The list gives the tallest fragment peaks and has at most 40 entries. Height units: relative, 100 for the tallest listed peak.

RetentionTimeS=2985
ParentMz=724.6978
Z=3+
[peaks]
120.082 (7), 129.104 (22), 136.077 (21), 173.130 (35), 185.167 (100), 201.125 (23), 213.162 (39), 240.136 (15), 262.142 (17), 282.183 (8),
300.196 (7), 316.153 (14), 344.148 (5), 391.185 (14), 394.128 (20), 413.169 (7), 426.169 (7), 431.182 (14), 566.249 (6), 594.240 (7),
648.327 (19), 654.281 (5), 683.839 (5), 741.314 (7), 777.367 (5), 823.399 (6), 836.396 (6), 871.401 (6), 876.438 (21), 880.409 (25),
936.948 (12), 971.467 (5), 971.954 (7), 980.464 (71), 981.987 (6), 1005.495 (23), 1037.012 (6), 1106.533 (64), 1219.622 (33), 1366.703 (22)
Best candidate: VLSLDDYFITEVEKEEKD
Match confidence: 0.99
Alternatives: none
PTMs: none
Precursor error: +8.9 ppm
Explained intensity: 88%
Organism: Homo sapiens
Measured neutral mass: 2171.072 Da
Residues the ladder does not order: D5-Y7, K14-E15, K17-D18
Fragment ions: 262.142 = y2 +KD, 391.185 = y3 +E, 648.327 = y5 +KE, 777.367 = y6 +E, 876.438 = y7 +V, 1005.495 = y8 +E, 1106.533 = y9 +T, 1219.622 = y10 +I, 1366.703 = y11 +F, 683.839 = y11++, 880.409 = y14++ +DDY, 936.948 = y15++ +L, 980.464 = y16++ +S, 1037.012 = y17++ +L, 213.162 = b2 +VL, 300.196 = b3 +S, 316.153 = y5-NH3++, 871.401 = y14-H2O++, 971.467 = y16-H2O++, 971.954 = y16-NH3++, 282.183 = b3-H2O, 185.167 = a2, 173.130 = int. LS-CO, 201.125 = int. LS, 344.148 = int. LDD, 394.128 = int. DDY, 426.169 = int. DYF, 431.182 = int. SLDD, 120.082 = F immonium, 136.077 = Y immonium

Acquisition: Species: Homo sapiens. Frag. method: HCD.